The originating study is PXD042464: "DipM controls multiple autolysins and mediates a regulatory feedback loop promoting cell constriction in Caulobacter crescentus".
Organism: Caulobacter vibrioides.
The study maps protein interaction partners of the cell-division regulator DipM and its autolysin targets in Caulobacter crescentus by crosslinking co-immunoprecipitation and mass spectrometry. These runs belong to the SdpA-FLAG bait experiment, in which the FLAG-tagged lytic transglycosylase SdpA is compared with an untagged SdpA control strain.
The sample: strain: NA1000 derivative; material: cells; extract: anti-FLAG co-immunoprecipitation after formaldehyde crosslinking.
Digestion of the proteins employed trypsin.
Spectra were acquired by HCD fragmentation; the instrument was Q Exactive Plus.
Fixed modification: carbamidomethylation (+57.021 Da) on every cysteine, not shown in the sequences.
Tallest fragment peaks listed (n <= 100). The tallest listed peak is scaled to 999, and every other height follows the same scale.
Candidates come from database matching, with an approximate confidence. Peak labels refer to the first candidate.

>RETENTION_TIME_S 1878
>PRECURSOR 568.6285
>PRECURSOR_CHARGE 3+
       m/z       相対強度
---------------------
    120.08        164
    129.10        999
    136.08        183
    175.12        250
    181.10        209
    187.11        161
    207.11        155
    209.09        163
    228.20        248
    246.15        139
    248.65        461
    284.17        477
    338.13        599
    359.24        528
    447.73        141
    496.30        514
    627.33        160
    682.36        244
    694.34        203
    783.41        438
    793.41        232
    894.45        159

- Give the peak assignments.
  175.12 = y1 +R | 246.15 = y2 +A | 359.24 = y3 +L | 496.30 = y4 +H | 248.65 = y4(2+) | 284.17 = y5(2+) +A | 682.36 = y6 +D | 783.41 = y7 +T | 627.33 = y11(2+) | 209.09 = b2 +(pyro)-QP | 338.13 = b3 +E | 694.34 = b6 +LKD | 793.41 = b7 +V | 894.45 = y8-17 | 447.73 = y8-17(2+) | 181.10 = a2

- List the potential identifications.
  {"(pyro)-QPELKDVQTDAHLAR": "near certain, 99%"}

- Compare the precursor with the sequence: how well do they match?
  The calculated m/z comes out at 568.6286, for an error of -0.1 ppm.

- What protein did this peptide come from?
  Succinate dehydrogenase flavoprotein subunit (CCNA_03642, A0A0H3CCQ9), residues 430 to 444.

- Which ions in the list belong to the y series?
  y1, y2, y3, y4, y5, y6, y7 and y11.

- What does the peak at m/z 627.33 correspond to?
  m/z 627.33 is identified as y11(2+), representing the last 11 residues (KDVQTDAHLAR), charge 2+.